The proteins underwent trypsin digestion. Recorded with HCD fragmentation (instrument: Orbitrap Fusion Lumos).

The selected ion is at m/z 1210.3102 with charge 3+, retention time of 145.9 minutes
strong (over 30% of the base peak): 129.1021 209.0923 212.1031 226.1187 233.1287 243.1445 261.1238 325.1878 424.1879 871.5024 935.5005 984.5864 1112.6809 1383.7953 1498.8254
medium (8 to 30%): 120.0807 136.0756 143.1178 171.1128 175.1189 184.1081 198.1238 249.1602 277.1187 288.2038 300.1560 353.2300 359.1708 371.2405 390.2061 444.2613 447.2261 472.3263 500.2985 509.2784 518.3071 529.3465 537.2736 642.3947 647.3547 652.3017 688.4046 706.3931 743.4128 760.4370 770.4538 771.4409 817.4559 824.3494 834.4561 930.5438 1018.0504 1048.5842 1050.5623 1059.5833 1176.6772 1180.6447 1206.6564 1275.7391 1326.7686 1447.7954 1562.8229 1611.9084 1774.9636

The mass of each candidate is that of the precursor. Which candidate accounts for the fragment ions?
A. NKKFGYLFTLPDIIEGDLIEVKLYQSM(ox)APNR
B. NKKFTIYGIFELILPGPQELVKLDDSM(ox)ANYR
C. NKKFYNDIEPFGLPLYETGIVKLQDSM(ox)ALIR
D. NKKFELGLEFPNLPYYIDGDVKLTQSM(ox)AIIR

Answer: D
Matched fragment ions of the b and y series: 4 for A, 4 for B, 7 for C and 20 for D.

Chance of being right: 0.99
Labelled peaks: imm. F at 120.0807, imm. Y at 136.0756, y1 at 175.1189, b2-NH3 at 226.1187, b2 at 243.1445, y2 at 288.2038, ELG internal at 300.1560, PNL internal at 325.1878, b3-H2O at 353.2300, FPN internal at 359.1708, b3 at 371.2405, FEL internal at 390.2061, PYY internal at 424.1879, FELG internal at 447.2261, y4 at 472.3263, b4-H2O at 500.2985, b4 at 518.3071, LPYY internal at 537.2736, y6-CH4SO at 642.3947, b5 at 647.3547, PYYID internal at 652.3017, y6 at 706.3931, b6-NH3 at 743.4128, b6 at 760.4370, y7-CH4SO at 770.4538, b7 at 817.4559, y7 at 834.4561, y8-CH4SO at 871.5024, b8 at 930.5438, y8 at 935.5005, y9-CH4SO at 984.5864, y9 at 1048.5842, b9 at 1059.5833, y10-CH4SO at 1112.6809, y10 at 1176.6772, b10 at 1206.6564, y11 at 1275.7391, y12-CH4SO at 1326.7686, y13-CH4SO at 1383.7953, y13 at 1447.7954, y14-CH4SO at 1498.8254, y14 at 1562.8229, y15-CH4SO at 1611.9084, y16-CH4SO at 1774.9636